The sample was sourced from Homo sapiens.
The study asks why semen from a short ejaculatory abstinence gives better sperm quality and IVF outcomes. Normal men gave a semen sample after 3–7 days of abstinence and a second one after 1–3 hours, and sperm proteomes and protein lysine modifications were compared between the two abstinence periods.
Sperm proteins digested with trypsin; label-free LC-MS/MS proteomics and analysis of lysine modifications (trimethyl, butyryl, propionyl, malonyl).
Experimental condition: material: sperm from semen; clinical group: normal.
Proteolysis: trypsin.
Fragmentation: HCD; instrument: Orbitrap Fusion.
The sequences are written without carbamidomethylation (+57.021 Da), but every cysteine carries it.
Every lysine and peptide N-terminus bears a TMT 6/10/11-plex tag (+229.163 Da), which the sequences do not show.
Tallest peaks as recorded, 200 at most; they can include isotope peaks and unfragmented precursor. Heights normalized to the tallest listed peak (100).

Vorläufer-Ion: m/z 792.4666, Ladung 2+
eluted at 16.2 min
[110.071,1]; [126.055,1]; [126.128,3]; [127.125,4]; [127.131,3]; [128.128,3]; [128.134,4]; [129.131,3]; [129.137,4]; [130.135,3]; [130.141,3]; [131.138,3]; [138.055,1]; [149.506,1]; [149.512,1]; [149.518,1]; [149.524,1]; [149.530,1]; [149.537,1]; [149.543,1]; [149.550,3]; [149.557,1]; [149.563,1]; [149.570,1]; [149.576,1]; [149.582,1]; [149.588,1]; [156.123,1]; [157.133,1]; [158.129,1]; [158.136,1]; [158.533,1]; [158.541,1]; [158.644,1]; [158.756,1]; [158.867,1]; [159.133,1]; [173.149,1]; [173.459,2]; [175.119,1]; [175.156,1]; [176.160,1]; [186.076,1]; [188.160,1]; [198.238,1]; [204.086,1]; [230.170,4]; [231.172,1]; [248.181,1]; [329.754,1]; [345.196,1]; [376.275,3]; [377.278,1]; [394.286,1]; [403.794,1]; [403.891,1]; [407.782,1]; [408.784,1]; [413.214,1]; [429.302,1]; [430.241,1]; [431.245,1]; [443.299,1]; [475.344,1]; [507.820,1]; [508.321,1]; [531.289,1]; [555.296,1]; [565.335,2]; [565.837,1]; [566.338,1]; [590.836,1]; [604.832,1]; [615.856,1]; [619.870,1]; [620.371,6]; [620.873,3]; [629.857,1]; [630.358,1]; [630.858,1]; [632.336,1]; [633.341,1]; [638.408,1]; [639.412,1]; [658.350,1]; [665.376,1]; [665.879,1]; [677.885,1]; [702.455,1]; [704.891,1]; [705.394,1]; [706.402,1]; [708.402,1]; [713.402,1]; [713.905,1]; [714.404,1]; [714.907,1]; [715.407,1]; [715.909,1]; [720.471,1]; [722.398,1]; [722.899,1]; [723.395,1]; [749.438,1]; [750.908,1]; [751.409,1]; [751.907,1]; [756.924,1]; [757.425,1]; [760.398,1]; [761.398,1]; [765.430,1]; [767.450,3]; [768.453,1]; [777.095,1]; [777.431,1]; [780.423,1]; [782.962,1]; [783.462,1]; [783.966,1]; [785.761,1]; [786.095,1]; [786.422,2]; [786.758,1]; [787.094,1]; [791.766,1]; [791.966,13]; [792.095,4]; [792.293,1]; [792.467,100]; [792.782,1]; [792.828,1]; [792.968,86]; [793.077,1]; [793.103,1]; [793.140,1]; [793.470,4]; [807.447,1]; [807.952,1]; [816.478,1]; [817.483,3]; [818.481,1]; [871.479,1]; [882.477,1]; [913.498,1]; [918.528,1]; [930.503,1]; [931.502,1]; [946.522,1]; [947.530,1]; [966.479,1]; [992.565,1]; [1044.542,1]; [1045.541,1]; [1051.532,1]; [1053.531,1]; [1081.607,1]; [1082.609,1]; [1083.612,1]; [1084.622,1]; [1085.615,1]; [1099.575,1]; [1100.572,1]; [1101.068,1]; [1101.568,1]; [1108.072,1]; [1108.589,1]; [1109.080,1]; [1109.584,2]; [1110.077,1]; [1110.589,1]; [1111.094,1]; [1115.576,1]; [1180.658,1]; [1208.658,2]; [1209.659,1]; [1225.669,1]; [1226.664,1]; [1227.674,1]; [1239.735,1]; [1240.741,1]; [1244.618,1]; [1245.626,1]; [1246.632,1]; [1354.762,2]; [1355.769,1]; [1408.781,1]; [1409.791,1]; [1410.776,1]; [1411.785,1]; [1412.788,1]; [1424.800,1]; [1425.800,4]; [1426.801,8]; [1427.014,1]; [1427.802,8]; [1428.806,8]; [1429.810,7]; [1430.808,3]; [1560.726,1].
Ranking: {"DKDEYVK": "almost certain"}
Modified residues: only the fixed ones; Explained intensity: 65%; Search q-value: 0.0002; Order not fixed by the main ion series: none
What each peak is: 376.275 (y1+) | 475.344 (y2+) | 638.408 (y3+) | 767.450 (y4+) | 882.477 (y5+) | 1239.735 (y6+) | 620.371 (y6++) | 345.196 (b1+) | 702.455 (b2+) | 817.483 (b3+) | 946.522 (b4+) | 1109.584 (b5+) | 555.296 (b5++) | 1208.658 (b6+) | 604.832 (b6++) | 749.438 (y4-H2O+) | 918.528 (a4+) | 1180.658 (a6+) | 783.462 (precursor-H2O++) | 792.467 (precursor++) | 230.170 (intact tag) | 126.128 (reporter ion) | 127.125 (reporter ion) | 127.131 (reporter ion) | 128.128 (reporter ion) | 128.134 (reporter ion) | 129.131 (reporter ion) | 129.137 (reporter ion) | 130.135 (reporter ion) | 130.141 (reporter ion) | 131.138 (reporter ion) | 231.172 (intact tag M+1) | 377.278 (y1+ M+1) | 620.873 (y6++ M+1) | 639.412 (y3+ M+1) | 768.453 (y4+ M+1) | 783.966 (precursor-H2O++ M+1) | 792.968 (precursor++ M+1) | 818.481 (b3+ M+1) | 947.530 (b4+ M+1) | 1110.589 (b5+ M+1) | 1209.659 (b6+ M+1) | 1240.741 (y6+ M+1)